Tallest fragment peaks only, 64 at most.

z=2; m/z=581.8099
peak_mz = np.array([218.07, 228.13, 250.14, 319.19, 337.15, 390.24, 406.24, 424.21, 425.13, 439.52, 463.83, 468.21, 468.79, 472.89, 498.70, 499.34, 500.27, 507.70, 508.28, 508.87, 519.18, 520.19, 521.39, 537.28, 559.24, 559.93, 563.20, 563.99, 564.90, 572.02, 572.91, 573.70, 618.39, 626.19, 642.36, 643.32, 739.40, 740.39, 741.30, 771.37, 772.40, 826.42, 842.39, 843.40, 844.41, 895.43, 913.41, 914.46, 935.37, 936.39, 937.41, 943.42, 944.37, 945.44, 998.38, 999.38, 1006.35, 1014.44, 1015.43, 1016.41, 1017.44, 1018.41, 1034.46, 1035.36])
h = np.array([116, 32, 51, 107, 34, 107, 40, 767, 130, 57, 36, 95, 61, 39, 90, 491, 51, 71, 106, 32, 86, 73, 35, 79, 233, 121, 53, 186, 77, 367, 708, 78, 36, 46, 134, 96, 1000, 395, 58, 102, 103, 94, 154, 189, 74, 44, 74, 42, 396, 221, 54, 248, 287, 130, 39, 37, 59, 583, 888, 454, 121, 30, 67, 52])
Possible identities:
1) M[+15.9949]ATAEVLNIGK, 55%
Neutral mass: 1161.605 Da
Peak assignments: y9++ at 472.89, y10++ at 508.28, p-H2O++ at 572.91, y7 at 772.40, y8-NH3 at 826.42, y8 at 843.40, y8 M+1 at 844.41, y9 at 944.37, y9 M+1 at 945.44, y10 at 1015.43

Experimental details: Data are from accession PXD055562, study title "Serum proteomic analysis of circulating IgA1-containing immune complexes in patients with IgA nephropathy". The sample under study is from Homo sapiens. Recorded for this sample: material: blood serum; extract: polymeric IgA1 fraction. The digestion used trypsin. Instrument | LTQ Orbitrap Velos. Expect fragment mass errors of up to 0.5 m/z.